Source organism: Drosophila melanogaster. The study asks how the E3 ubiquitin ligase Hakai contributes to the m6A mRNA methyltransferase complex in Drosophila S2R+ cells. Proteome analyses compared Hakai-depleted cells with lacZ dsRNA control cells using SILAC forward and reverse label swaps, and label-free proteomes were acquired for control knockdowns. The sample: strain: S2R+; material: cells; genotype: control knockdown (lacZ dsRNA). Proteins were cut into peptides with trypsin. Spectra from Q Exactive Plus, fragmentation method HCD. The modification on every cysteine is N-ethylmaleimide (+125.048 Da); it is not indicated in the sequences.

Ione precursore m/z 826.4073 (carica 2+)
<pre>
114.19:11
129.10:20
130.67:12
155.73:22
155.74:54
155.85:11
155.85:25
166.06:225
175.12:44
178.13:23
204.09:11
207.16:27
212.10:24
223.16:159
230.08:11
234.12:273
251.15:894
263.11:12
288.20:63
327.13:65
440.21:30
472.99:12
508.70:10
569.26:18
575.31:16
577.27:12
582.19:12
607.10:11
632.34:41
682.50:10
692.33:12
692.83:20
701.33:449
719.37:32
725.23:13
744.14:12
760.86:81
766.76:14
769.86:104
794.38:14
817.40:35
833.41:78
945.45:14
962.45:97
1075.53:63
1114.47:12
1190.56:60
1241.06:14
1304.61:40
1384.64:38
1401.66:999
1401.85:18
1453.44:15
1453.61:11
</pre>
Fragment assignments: y1 +R (175.12) | y2 +L (288.20) | y5 +SAE (575.31) | y6 +G (632.34) | y7 +S (719.37) | y8 +N (833.41) | y9 +E (962.45) | y10 +I (1075.53) | y11 +D (1190.56) | y12 +N (1304.61) | y13 +P (1401.66) | y13^2+ (701.33) | y14^2+ +H (769.86) | b2 +LH (251.15) | b5 +PND (577.27) | y13-17 (1384.64) | y13-18^2+ (692.33) | y13-17^2+ (692.83) | y14-18^2+ (760.86) | a2 (223.16) | p-18^2+ (817.40) | internal-PN (212.10) | internal-ND (230.08) | internal-PND (327.13) | internal-PNDI (440.21) | internal-PNDIE (569.26)
Peptide: LHPNDIENSGSAELR
Confidence in the match: confident
PTMs: none | Molecular formula: C68H110N22O26 | Precursor error: +2.4 ppm | Backbone bonds with an ion: 12 of 14 | Protein: rRNA biogenesis protein RRP5 (Rrp5, Q9VC94) | Measured neutral mass: 1650.800 Da | Order not fixed by the main ion series: S11-E13